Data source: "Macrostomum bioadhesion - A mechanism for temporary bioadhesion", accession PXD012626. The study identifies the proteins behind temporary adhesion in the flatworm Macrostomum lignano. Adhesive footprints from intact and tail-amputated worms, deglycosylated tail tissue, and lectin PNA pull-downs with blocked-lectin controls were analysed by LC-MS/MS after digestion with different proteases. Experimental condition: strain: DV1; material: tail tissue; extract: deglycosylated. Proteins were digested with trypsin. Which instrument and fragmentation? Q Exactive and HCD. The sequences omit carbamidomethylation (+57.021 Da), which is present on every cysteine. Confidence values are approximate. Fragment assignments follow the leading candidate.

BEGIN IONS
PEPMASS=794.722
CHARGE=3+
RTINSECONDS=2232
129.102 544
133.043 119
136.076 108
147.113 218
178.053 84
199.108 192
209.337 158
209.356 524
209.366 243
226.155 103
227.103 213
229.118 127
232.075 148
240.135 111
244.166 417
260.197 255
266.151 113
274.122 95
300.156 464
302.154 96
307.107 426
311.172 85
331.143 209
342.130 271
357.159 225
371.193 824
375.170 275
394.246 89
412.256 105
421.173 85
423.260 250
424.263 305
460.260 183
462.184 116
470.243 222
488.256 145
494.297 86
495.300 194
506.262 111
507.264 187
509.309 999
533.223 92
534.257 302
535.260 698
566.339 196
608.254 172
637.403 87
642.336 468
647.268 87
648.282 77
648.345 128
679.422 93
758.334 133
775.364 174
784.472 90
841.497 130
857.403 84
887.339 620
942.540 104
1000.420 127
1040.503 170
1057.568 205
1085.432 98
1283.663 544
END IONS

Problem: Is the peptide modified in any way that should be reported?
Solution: Yes. Reportable: acetylation on the N-terminus.

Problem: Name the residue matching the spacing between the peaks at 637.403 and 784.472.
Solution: The residue matching the gap of 147.069 is phenylalanine (F), residue mass 147.068.

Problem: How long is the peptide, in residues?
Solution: Residues: 22.

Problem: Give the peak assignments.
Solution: {"y1 +K": 147.11, "y2 +P": 244.17, "y4 +PA": 412.26, "y5 +P": 509.31, "y6 +K": 637.40, "y7 +F": 784.47, "y8 +G": 841.50, "y9 +T": 942.54, "y10 +D": 1057.57, "y12 +PE": 1283.66, "y12^2+": 642.34, "b3 +(ac)-AEK": 371.19, "b8": 887.34, "b9 +L": 1000.42, "y1-H2O": 129.10, "y2-H2O": 226.16, "y4-H2O": 394.25, "int PPA": 266.15, "int PED": 342.13, "int DTGF": 421.17, "int PEDTGF": 647.27}

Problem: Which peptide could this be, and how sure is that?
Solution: (ac)-AEKGDNDDLVPEDTGFKPPAPK (confident)

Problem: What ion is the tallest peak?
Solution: m/z 509.309 is y5: the last 5 residues (PPAPK), charge 1+.

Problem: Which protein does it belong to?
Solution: Transmembrane protein (A0A1I8JL64), residues 2 to 23; it is shared, with other genes numbering 4.